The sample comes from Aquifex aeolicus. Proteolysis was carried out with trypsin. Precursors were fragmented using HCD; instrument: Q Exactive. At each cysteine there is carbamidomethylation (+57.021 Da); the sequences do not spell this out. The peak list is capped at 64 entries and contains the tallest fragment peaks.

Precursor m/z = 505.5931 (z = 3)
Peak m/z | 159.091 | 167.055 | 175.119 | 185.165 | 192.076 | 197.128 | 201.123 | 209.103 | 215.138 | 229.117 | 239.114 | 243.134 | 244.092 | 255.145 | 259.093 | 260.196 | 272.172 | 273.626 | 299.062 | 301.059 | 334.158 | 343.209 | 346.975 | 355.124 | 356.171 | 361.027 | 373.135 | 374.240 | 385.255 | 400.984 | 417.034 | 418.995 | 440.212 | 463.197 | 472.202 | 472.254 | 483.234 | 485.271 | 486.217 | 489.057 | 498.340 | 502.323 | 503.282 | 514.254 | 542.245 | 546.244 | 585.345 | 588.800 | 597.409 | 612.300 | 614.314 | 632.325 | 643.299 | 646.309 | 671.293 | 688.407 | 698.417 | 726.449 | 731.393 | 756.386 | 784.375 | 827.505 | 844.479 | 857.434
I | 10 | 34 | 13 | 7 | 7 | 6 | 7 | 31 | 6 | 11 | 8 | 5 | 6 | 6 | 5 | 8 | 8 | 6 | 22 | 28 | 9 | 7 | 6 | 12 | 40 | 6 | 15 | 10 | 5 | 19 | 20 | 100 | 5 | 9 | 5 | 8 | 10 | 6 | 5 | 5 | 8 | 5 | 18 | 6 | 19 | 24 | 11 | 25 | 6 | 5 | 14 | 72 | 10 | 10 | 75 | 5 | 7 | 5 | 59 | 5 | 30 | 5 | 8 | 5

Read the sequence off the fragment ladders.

The precursor's neutral mass is 1513.757 Da, given m/z 505.5931 and charge 3+.

Reading the y ions from the C-terminus, with water plus a proton (19.018) as the start:
y2 260.196: +241.178 = a gap consistent with K + L/I
y3 374.240: +114.044 = N
y4 503.282: +129.042 = E
y5 632.325: +129.043 = E
y6 731.393: +99.068 = V
y7 844.479: +113.086 = L/I
From: last y ion; to: whole peptide (MH+); difference: 670.29 = a stretch that the mass alone does not identify

We read the b series from the N-terminus, starting from a proton (1.007):
b2 209.103: +208.096 = a gap consistent with A + H
b3 356.171: +147.068 = F
b4 542.245: +186.074 = W
b5 671.293: +129.048 = E
b6 784.375: +113.082 = L/I

Putting the steps together: [208.096]FWELVEEN[241.178]. This is not a full sequence. L stands for leucine or isoleucine, which have the same mass.

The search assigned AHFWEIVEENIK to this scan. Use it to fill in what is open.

AH accounts for the 208.096 gap (calc. 208.096).
IK accounts for the 241.178 gap (calc. 241.179).
The whole peptide comes to 1513.757 Da, against 1513.757 measured.

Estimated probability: 99%
What each peak is: 159.091 = W immonium | 201.123 = internal VE-CO | 209.103 = b2 | 215.138 = internal EI-CO | 229.117 = internal VE | 243.134 = internal EI | 244.092 = internal EN | 259.093 = internal EE | 260.196 = y2 | 355.124 = internal EEN-H2O | 356.171 = b3 | 373.135 = internal EEN | 374.240 = y3 | 463.197 = internal FWE | 472.202 = internal VEEN | 485.271 = y4-H2O | 486.217 = internal EENI | 503.282 = y4 | 514.254 = a4 | 542.245 = b4 | 614.314 = y5-H2O | 632.325 = y5 | 643.299 = a5 | 671.293 = b5 | 731.393 = y6 | 756.386 = a6 | 784.375 = b6 | 844.479 = y7